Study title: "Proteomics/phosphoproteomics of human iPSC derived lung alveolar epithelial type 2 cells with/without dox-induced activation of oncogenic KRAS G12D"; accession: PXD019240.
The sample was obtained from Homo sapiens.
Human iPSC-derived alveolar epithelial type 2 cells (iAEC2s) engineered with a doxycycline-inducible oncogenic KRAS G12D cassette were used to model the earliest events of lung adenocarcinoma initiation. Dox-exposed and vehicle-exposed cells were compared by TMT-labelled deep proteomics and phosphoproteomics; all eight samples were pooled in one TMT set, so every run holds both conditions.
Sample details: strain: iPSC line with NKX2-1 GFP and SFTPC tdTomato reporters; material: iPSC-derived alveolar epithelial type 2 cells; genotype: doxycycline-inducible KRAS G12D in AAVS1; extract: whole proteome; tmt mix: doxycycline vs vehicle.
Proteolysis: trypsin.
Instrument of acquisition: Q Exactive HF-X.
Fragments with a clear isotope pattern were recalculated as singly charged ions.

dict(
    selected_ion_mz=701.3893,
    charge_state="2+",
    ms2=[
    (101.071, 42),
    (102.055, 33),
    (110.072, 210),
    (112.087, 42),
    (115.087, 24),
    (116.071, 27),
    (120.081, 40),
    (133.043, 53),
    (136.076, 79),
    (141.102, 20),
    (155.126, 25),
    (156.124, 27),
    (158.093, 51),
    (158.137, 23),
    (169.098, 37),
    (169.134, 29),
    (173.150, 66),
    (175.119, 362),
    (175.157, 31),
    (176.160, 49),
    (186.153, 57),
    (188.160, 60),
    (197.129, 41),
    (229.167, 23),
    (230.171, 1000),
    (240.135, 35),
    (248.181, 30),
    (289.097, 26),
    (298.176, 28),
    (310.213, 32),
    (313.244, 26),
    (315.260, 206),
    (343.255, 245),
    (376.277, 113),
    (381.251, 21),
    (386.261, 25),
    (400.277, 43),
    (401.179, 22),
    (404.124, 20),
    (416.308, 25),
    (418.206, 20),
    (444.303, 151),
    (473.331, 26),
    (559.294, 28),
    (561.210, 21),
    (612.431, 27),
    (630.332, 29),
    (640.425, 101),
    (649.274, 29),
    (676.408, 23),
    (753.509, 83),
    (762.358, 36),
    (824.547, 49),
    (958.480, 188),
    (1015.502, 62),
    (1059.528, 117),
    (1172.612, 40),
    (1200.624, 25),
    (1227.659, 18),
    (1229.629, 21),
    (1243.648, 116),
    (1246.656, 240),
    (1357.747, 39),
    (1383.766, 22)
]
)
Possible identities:
* (tmt)-ITPVLAC(cam)QDR [0.99]
Mods: a TMT 6/10/11-plex tag on the N-terminus and carbamidomethylation on C7; Calculated monoisotopic mass: 1400.7649 Da; Explained intensity: 61%; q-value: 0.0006; Protein match: BBSome complex member BBS7 (BBS7, Q8IWZ6); Protein's organism: Homo sapiens
Identified fragments:
cleaved tag: 230.171
y1+: 175.119
b1+: 343.255
a1+: 315.260
y8+: 958.480
b2+: 444.303
y9+: 1059.528
b4+: 640.425
b5+: 753.509
imm(C(cam)): 133.043
y1-NH3+: 158.093
b6+: 824.547
imm(R-NH3): 112.087
imm(Q): 101.071
y6+: 762.358
PVL internal: 310.213
y5+: 649.274
TPV internal: 298.176
a4+: 612.431
a2+: 416.308
y3-NH3+: 401.179
PVLA internal: 381.251
y4-NH3+: 561.210
C(cam)QD internal: 404.124
y3+: 418.206
b9+: 1227.659